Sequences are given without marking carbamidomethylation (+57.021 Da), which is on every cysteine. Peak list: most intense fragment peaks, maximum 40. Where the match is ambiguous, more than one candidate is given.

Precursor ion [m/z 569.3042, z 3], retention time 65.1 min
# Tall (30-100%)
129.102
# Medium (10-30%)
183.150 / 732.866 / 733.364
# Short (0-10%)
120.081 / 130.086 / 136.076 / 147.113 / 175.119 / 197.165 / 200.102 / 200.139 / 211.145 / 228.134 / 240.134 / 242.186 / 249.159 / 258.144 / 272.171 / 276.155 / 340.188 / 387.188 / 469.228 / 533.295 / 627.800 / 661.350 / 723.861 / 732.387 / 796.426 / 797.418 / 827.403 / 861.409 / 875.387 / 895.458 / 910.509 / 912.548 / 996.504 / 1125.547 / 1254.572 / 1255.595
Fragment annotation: 129.10 y1-H2O, 130.09 y1-NH3, 136.08 immonium Y, 147.11 y1, 242.19 b2, 258.14 y2-H2O, 276.16 y2, 340.19 int. PIE, 387.19 y3-H2O, 469.23 int. PIEE, 533.30 y4, 627.80 y10^2, 661.35 y5, 723.86 y12-H2O^2, 732.39 y6, 732.87 y12^2, 733.36 y12^2 isotope, 895.46 y7, 996.50 y8, 1125.55 y9, 1254.57 y10
Best hit: LKPIEETYAQKEEK (99%)
Modifications: none; Monoisotopic mass: 1704.8934 Da; Matched intensity: 69%; Cleavages seen: 10 of 13; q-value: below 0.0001; Protein: Uncharacterized helicase C28H8.3 (C28H8.3, Q09475); Residues: 514-527; Observed mass: 1704.891 Da

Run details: The sample was sourced from Caenorhabditis elegans. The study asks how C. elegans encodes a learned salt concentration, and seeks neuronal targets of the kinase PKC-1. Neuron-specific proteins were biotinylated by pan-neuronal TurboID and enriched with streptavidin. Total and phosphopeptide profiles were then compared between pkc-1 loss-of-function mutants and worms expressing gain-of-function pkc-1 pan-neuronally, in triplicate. Proteolytic enzyme: trypsin. Fragmentation by HCD; spectra measured on Q Exactive HF.